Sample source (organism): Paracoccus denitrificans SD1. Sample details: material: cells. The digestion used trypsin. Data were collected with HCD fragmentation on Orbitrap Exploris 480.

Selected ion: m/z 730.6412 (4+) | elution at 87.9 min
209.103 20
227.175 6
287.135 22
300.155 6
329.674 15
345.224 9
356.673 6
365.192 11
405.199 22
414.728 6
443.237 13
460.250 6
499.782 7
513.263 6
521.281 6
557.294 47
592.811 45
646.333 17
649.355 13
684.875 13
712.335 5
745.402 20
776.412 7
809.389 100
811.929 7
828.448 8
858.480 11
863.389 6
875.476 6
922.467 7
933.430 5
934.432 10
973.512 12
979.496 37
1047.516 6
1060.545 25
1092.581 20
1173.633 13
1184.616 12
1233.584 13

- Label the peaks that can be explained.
  - 209.103: b2
- 227.175: IL internal
- 300.155: LDA internal
- 329.674: b6^2+
- 345.224: y3
- 356.673: y6^2+
- 365.192: b7^2+
- 405.199: y7^2+
- 414.728: b8^2+
- 443.237: b9^2+
- 460.250: y4
- 499.782: b10^2+
- 521.281: b5
- 557.294: b11^2+
- 592.811: b12^2+
- 649.355: b13^2+
- 684.875: b14^2+
- 712.335: y6
- 776.412: y15^2+
- 809.389: y7
- 811.929: y16^2+
- 828.448: b8
- 922.467: y8
- 979.496: y9
- 1092.581: y10
- 1184.616: b12

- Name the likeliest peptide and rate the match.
  1. AHQLAHAVGLDALASTGTILGIPHDDLGR: 0.99

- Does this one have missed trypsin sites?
  No missed cleavages.

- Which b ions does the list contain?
  b2, b5, b6, b7, b8, b9, b10, b11, b12, b13 and b14.